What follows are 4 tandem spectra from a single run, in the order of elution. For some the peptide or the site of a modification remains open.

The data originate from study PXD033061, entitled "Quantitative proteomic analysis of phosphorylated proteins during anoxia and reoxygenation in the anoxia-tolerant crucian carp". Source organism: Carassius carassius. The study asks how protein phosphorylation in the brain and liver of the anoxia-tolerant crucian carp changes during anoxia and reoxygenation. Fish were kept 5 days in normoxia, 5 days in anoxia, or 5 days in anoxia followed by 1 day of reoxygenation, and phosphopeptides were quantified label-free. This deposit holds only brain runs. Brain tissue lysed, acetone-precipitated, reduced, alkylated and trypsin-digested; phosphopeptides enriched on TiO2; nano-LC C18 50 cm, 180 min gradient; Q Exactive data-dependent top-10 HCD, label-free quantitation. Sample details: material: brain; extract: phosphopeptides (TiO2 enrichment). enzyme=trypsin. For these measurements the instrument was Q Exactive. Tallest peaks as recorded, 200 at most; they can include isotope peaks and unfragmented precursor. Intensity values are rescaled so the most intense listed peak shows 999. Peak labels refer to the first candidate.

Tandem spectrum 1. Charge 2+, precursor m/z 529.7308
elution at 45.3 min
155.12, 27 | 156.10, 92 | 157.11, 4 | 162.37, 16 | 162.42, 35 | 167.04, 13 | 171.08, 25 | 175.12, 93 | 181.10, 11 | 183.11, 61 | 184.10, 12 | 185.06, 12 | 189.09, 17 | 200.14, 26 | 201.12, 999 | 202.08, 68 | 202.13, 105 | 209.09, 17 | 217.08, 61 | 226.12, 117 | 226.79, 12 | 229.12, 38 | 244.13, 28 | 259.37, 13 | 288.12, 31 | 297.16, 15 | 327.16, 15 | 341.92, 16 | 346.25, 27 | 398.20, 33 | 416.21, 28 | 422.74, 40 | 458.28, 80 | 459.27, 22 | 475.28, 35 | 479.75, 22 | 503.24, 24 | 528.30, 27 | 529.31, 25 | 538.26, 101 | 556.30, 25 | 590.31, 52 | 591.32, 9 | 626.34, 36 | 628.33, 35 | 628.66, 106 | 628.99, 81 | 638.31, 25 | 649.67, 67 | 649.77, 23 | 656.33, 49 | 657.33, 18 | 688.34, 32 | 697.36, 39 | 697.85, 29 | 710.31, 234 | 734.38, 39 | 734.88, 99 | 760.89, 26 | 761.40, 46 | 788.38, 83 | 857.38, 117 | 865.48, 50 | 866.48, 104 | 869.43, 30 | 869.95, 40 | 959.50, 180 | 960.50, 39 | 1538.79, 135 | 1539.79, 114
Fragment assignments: y6 = 710.31; y7 = 857.38; y4 = 538.26; y1 = 175.12; b2 = 202.08; b2-NH3 = 185.06; y1-H2O = 157.11
Best hit: SNFGDTFDR
Probability correct: 0.70
Other candidates: something unlisted [0.30]

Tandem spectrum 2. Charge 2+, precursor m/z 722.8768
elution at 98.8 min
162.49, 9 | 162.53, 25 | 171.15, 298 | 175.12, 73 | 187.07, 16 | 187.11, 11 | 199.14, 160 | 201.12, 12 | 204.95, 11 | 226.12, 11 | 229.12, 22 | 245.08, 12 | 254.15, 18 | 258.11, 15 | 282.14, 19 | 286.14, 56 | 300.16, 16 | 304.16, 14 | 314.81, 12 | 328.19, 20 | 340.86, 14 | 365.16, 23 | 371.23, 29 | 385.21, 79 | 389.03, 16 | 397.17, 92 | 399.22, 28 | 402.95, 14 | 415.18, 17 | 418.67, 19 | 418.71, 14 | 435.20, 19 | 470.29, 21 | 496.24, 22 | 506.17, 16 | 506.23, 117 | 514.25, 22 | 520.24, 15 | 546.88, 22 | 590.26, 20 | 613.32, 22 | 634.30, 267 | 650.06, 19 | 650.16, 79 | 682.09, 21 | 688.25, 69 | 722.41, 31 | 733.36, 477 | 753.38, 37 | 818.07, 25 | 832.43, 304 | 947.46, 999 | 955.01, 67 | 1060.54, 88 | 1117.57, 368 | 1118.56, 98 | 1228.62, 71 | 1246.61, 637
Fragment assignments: y8 = 947.46; y11 = 1246.61; y6 = 733.36; y10 = 1117.57; y7 = 832.43; a2 = 171.15; y5 = 634.30; b2 = 199.14; y4 = 506.23; y9 = 1060.54; b4 = 385.21; y1 = 175.12; int. VEG = 286.14; int. VEGI = 399.22; int. VE = 229.12; b6 = 613.32; b3 = 328.19; y3 = 435.20; int. EGI-H2O = 282.14; int. EGID = 415.18; int. EGI = 300.16; int. EG = 187.07; y2 = 304.16; int. VE-CO = 201.12
Best hit: VVEGIDVVQAMER
Probability correct: 0.99
Other candidates: none found

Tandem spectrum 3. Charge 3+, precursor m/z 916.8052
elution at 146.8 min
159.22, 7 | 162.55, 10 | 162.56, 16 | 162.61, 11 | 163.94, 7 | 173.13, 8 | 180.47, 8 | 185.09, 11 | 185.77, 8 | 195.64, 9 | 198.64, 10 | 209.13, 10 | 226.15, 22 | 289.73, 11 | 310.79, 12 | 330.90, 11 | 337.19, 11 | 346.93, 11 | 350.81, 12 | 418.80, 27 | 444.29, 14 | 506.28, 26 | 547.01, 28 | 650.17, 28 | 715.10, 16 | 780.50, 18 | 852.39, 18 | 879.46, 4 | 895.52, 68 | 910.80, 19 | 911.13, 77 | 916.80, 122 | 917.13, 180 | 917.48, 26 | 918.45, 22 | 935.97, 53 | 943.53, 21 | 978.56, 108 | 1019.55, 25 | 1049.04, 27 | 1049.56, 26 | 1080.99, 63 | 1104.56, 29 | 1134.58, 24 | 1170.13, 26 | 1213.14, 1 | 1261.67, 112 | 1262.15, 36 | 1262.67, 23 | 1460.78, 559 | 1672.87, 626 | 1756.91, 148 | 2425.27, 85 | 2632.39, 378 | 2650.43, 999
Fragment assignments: y15 = 1672.87; y13 = 1460.78; p(3+) isotope = 917.13; p(3+) = 916.80; y23-H3PO4(2+) = 1261.67; b9-H3PO4 = 978.56; y22-H3PO4 = 2425.27; p-NH3(3+) = 911.13; b8 = 895.52; y17-H3PO4(2+) = 935.97; y22(2+) = 1262.15; b19-NH3(2+) = 1049.04; y4 = 506.28; y9 = 1019.55; y10 = 1134.58; b2 = 226.15; y16-H2O(2+) = 918.45; p-H2O(3+) = 910.80; b7 = 780.50; int. PS = 185.09; b2-NH3 = 209.13; y22-H3PO4(2+) = 1213.14
Best hit: KPSLQLLDT[Phospho]PDGLRDLGTLELMSR
Probability correct: 0.90
Other candidates: none found

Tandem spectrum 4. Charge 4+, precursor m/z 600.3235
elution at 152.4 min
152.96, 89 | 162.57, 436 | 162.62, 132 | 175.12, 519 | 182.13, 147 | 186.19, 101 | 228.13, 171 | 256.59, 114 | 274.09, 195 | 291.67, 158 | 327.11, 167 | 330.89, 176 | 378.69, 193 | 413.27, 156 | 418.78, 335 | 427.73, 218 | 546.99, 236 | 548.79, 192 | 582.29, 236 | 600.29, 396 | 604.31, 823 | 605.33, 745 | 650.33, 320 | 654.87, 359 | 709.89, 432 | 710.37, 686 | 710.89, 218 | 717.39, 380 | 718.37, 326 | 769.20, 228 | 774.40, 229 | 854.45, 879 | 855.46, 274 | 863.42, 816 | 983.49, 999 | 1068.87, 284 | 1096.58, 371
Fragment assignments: y8 = 983.49; y7 = 854.45; b5 = 604.31; b8 = 863.42; y10(2+) = 605.33; y12-NH3(2+) = 710.37; y1 = 175.12; y12-H2O(2+) = 709.89; y6 = 717.39; y9 = 1096.58; y11(2+) = 654.87; y7(2+) = 427.73; y9(2+) = 548.79; int. VQ = 228.13
Best hit: KFDVNTSAVQVLIEHISNLDR
Probability correct: 0.90
Other candidates: none found